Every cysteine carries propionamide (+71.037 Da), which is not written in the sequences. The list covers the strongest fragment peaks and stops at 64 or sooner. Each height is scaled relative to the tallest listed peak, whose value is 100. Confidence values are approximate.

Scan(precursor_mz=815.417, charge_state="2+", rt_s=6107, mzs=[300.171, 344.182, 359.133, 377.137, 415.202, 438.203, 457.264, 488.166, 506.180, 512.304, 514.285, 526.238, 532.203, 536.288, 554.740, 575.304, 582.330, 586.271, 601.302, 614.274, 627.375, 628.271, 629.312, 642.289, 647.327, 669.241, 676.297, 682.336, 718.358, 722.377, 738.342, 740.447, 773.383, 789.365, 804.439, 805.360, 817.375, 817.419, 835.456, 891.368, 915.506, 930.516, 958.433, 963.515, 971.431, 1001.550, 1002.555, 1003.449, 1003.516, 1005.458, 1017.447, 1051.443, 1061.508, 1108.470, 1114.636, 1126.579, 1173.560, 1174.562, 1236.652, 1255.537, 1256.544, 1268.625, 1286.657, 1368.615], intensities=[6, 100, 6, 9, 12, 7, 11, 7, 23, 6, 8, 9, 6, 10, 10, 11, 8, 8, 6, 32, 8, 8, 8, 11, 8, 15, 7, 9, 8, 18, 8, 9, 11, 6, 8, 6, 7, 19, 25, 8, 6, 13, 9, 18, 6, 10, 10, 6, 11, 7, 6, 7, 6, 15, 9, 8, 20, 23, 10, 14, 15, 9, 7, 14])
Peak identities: {"344.182": "y3 +PID", "457.264": "y4 +L", "514.285": "y5 +G", "627.375": "y6 +L", "740.447": "y7 +L", "300.171": "b2 +LW", "415.202": "b3 +D", "601.302": "b5 +VS", "1003.449": "b8 +CDL", "1173.560": "b10 +LG", "1286.657": "b11 +L", "1268.625": "b11-H2O", "1174.562": "b10 13C"}
ID: LWDVSCDLLGLPID (99%)
Chemical formula: C74H116N16O23S; Share of listed intensity explained: 30%; Backbone bonds with an ion: 8 of 13; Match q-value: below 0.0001; Protein match: Retinol dehydrogenase 11 (RDH11, Q8TC12); Location: 305-318; Organism: Homo sapiens; Observed mass: 1628.819 Da

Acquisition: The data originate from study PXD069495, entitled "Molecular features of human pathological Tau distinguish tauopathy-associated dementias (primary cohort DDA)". Organism of origin: Homo sapiens. The peptides come from proteins digested with trypsin. Measurements were performed with timsTOF Pro as the instrument.